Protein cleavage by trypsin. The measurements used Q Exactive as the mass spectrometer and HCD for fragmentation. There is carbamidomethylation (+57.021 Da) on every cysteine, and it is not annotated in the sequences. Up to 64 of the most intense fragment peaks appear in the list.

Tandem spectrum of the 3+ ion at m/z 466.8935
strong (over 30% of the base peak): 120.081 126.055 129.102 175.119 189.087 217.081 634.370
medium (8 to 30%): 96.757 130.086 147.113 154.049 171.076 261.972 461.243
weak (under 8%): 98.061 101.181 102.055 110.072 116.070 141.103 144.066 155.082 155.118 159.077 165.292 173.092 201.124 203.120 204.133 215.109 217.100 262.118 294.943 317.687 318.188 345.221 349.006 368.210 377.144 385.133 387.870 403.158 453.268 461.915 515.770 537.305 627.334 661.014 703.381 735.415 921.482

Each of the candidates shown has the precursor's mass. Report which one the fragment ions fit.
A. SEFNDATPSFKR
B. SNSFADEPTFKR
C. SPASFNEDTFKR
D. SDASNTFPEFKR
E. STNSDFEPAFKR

Answer: A, SEFNDATPSFKR. Count the b and y ions that match: 9 for A, 1 for B, 1 for C, 1 for D and 2 for E.

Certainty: almost certain, 99%
Fragment ions:
102.055: Imm-E
120.081: Imm-F
155.082: int AT-H2O
173.092: int AT
175.119: y1
189.087: a2
217.081: b2
262.118: int FN
317.687: y5^2
368.210: y6^2
377.144: int FND
461.243: y8^2
537.305: y4
634.370: y5
735.415: y6
921.482: y8